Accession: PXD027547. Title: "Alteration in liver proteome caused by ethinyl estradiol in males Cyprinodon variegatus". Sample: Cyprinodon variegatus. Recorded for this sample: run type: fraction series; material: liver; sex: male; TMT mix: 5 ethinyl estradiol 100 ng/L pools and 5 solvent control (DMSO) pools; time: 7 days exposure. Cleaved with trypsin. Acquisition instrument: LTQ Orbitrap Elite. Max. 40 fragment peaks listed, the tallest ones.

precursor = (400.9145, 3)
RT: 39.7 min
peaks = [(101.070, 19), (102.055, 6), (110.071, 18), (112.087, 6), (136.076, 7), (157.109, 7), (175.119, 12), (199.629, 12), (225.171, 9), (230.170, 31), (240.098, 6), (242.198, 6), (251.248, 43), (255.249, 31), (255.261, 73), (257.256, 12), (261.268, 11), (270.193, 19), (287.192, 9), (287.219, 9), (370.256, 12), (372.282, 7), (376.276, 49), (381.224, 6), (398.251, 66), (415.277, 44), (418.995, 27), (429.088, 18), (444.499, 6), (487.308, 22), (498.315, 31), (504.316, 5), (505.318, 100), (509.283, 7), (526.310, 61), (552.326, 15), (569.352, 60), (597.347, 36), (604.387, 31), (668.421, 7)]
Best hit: RIQQAVEK(+229.16) (very high, 99%)
Modified residues: a TMT 6/10/11-plex tag on K8; Chemical formula: C49[13C]4H94N15[15N]O15; Theoretical neutral mass: 1199.7189 Da; Error: +2.3 ppm; Backbone bonds with an ion: 6 of 7; Order not fixed by the main ion series: R1-I2
Peak labels: 101.070: Q immonium | 102.055: E immonium | 112.087: R-NH3 immonium | 199.629: b3++ | 230.170: cleaved tag | 242.198: a2 | 270.193: b2 | 370.256: a3 | 376.276: y1 | 381.224: b3-NH3 | 398.251: b3 | 487.308: y2-H2O | 498.315: a4 | 505.318: y2 | 509.283: b4-NH3 | 526.310: b4 | 569.352: a5 | 597.347: b5 | 604.387: y3